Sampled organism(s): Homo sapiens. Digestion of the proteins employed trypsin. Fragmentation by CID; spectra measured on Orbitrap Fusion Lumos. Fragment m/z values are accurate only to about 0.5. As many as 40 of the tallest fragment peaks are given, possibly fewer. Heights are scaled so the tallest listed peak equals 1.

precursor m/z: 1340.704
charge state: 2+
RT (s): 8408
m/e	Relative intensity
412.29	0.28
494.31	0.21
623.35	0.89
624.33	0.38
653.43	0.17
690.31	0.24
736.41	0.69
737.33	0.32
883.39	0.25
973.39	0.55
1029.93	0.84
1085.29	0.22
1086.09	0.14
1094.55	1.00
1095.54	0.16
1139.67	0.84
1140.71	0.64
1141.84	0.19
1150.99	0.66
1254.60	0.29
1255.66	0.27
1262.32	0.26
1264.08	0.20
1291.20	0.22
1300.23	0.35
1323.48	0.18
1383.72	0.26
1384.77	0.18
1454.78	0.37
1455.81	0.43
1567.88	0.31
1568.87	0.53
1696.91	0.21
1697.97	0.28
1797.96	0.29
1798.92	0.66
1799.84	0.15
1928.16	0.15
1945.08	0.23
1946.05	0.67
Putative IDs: {"(tmt)-C(triox)LELFTELAEDK(tmt)ENYK(tmt)": 0.85}
Modifications: a TMT 6/10/11-plex tag on the N-terminus, trioxidation on C1, a TMT 6/10/11-plex tag on K12 and a TMT 6/10/11-plex tag on K16 | Molecular formula: C110[13C]12H193N22[15N]3O39S | Theoretical neutral mass: 2679.3922 Da | Explained intensity: 66% | Cleavages seen: 12 of 15 | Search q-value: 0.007 | Protein match: Heat shock protein HSP 90-alpha (HSP90AA1, P07900) | Stretches of unproven order: K12-E13, N14-K16
Peak annotations: {"y3": 653.43, "y5": 1139.67, "y6": 1254.60, "y7": 1383.72, "y8": 1454.78, "y9": 1567.88, "y10": 1696.91, "y11": 1797.96, "y12": 1945.08, "y12^2": 973.39, "y13^2": 1029.93, "y14^2": 1094.55, "y15^2": 1150.99, "b2": 494.31, "b3": 623.35, "b4": 736.41, "b5": 883.39, "y14-18^2": 1085.29, "b3 iso1": 624.33, "b4 iso1": 737.33, "y5 iso1": 1140.71, "y6 iso1": 1255.66, "y7 iso1": 1384.77}